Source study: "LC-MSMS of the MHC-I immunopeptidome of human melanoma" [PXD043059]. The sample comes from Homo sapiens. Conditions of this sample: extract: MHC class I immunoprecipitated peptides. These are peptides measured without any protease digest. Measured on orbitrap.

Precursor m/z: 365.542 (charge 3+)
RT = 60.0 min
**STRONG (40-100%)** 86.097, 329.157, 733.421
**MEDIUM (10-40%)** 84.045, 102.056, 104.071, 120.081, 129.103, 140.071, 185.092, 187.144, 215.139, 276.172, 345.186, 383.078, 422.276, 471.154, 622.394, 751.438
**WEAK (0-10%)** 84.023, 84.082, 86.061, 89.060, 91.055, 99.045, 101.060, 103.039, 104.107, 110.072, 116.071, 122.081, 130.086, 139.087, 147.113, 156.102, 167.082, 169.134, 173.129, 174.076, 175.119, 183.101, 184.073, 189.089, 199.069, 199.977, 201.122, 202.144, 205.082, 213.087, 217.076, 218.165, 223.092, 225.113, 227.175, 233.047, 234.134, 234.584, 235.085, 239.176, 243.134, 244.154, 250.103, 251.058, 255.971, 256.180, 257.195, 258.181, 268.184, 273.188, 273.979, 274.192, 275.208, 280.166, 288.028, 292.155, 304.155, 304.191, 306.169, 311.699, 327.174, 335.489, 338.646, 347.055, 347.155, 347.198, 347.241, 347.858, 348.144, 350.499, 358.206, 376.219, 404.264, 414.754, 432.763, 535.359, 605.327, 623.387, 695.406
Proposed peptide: ETIESLFKK (0.99)
Mods: none; Molecular formula: C50H83N11O16; Backbone bonds with an ion: 7 of 8; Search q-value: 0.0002; Order taken from the database: E1-T2
Ions assigned: 147.113 is y1 +K, 275.208 is y2 +K, 422.276 is y3 +F, 535.359 is y4 +L, 268.184 is y4^2, 622.394 is y5 +S, 311.699 is y5^2, 751.438 is y6 +E, 376.219 is y6^2, 432.763 is y7^2 +I, 129.103 is y1-H2O, 130.086 is y1-NH3, 257.195 is y2-H2O, 258.181 is y2-NH3, 404.264 is y3-H2O, 733.421 is y6-H2O, 213.087 is b2-H2O, 102.056 is a1, 84.045 is immonium E-H2O, 84.082 is immonium K-NH3, 86.097 is immonium L/I, 120.081 is immonium F